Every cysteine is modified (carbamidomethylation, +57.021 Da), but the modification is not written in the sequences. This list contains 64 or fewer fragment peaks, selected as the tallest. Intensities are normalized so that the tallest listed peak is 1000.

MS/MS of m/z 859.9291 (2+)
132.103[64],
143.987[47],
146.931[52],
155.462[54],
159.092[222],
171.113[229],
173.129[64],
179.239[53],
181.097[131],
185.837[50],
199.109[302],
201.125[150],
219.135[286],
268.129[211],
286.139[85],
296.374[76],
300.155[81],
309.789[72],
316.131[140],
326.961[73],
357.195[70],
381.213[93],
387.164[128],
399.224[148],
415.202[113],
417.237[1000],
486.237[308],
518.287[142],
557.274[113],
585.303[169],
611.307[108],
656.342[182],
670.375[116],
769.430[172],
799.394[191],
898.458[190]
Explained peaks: 132.103 = y1+ +L; 219.135 = y2+ +S; 417.237 = y4+ +PT; 518.287 = y5+ +T; 171.113 = b2+ +VA; 357.195 = b3+ +W; 486.237 = b4+ +E; 585.303 = b5+ +V; 656.342 = b6+ +A; 769.430 = b7+ +L; 201.125 = y2-H2O+; 399.224 = y4-H2O+; 181.097 = TP-H2O internal; 199.109 = TP internal; 268.129 = STP-H2O internal; 286.139 = STP internal; 300.155 = EVA internal; 316.131 = WE internal; 415.202 = WEV internal; 159.092 = immonium W
Sequence: VAWEVALESESTPTSL
Conf.: 99%
Alternative assignments: nothing close
Formula: C76H119N17O28
Mass error: +1.5 ppm
Intensity explained: 74%
Source protein: Transketolase (tkt, P66962)
Organism: Staphylococcus aureus
Observed mass: 1717.844 Da
Peptide ends: one end was not made by the enzyme
Order taken from the database: V1-A2, E8-S11, P13-T14

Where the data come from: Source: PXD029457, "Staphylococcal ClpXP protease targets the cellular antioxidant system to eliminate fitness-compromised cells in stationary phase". Source species: Staphylococcus aureus. The proteins were cleaved with trypsin. Spectra from Orbitrap Fusion Lumos.